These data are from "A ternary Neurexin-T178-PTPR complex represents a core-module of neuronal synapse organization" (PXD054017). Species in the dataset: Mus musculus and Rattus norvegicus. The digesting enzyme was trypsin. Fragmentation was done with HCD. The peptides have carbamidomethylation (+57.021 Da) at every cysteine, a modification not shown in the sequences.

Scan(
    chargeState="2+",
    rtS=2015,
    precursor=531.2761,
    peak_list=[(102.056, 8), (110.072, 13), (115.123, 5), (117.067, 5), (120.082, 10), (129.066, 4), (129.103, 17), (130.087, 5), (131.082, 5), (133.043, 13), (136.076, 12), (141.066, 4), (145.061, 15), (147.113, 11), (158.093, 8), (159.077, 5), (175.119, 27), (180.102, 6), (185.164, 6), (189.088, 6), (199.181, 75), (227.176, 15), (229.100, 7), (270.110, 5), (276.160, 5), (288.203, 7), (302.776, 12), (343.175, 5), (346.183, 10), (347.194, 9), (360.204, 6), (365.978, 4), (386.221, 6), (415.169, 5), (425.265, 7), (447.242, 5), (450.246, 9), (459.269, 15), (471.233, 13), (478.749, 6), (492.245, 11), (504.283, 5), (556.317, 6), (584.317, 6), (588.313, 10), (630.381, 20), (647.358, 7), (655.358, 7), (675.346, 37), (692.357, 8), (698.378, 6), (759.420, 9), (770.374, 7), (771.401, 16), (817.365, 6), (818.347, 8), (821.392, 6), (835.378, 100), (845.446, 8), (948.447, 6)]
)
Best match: LICSELNGR
Confidence: very strong, 99%
Calculated monoisotopic mass: 1060.5335 Da
Precursor mass error: +3.9 ppm
Intensity explained: 47%
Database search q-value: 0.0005
Observed mass: 1060.538 Da
Order not fixed by the main ion series: N7-G8
Peaks accounted for: 175.12: y1 | 346.18: y3 | 459.27: y4 | 588.31: y5 | 675.35: y6 | 835.38: y7 | 227.18: b2 | 158.09: y1-NH3 | 817.37: y7-H2O | 818.35: y7-NH3 | 199.18: a2 | 102.06: immonium E | 133.04: immonium C(cam)